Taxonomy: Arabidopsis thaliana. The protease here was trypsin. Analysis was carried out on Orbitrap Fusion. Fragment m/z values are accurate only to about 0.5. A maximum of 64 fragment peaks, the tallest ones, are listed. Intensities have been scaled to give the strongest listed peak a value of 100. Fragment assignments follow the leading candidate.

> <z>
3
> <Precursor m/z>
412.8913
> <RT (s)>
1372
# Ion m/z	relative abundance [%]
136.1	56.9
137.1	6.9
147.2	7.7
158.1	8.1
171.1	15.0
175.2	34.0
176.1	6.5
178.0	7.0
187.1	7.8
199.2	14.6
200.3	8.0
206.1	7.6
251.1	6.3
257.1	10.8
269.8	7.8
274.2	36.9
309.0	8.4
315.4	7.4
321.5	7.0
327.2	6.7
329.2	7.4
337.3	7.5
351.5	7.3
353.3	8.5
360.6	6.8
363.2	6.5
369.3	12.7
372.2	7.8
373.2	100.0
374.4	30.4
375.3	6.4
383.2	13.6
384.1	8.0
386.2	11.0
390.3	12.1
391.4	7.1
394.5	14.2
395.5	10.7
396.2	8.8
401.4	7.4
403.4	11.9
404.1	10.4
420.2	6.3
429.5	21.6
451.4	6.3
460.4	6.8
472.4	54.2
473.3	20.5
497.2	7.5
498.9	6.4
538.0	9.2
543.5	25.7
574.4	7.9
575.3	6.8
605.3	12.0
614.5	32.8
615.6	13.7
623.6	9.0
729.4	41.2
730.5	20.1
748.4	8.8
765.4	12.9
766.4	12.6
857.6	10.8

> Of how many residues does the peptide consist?
The peptide has 11 residues.

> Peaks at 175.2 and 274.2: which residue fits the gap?
The interval measures 99.0 and matches valine (V), residue mass 99.1.

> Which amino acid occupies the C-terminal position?
Arginine, R.

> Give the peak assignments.
175.2 = y1, 274.2 = y2, 373.2 = y3, 472.4 = y4, 543.5 = y5, 614.5 = y6, 729.4 = y7, 857.6 = y8, 429.5 = y8++, 251.1 = b2, 765.4 = b7, 383.2 = b7++, 605.3 = b5-H2O, 136.1 = imm Y, 374.4 = y3 iso1, 473.3 = y4 iso1, 615.6 = y6 iso1, 730.5 = y7 iso1

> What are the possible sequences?
YSEKDAAVVVR
Estimated confidence: very high, 99%

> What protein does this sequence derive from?
Calcium-dependent protein kinase 28 (CPK28, Q9FKW4), residues 160 to 170 (not unique: other genes encoding it, 2).